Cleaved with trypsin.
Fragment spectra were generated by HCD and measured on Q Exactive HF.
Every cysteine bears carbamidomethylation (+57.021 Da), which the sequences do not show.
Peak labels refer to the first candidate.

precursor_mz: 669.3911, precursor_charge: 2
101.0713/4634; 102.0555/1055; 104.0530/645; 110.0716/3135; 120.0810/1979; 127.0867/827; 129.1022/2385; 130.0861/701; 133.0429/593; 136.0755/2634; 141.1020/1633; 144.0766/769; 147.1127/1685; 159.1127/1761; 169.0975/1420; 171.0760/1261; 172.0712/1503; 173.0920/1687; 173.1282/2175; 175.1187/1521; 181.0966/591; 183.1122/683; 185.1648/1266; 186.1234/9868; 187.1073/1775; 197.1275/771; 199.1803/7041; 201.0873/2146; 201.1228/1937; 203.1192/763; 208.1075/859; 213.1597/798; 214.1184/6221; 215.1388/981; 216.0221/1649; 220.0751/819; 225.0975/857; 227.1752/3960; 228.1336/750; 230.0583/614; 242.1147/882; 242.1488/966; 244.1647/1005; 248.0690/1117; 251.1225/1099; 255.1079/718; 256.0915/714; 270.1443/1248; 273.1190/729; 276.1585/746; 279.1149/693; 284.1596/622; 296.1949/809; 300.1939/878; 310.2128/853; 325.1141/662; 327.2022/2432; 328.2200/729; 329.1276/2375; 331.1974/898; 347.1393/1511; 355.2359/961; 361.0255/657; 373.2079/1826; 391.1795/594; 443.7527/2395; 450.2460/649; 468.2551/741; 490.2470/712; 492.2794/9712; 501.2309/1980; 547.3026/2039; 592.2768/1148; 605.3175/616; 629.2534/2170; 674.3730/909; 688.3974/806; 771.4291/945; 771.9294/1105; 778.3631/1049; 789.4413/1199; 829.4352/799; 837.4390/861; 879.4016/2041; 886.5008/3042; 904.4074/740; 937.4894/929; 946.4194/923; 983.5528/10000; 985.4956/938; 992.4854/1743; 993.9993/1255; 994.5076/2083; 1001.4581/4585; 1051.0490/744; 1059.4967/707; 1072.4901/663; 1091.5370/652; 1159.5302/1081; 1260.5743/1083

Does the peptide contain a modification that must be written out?
No, there is none to report.

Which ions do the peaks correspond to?
175.1187 → y1
688.3974 → y6
789.4413 → y7
886.5008 → y8
443.7527 → y8++
983.5528 → y9
492.2794 → y9++
227.1752 → b2
355.2359 → b3
771.4291 → y7-H2O
547.3026 → y10-H2O++
199.1803 → a2
310.2128 → LIT-H2O internal
328.2200 → LIT internal
101.0713 → imm. Q
102.0555 → imm. E

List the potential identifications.
LLQPPTGELITR, 99%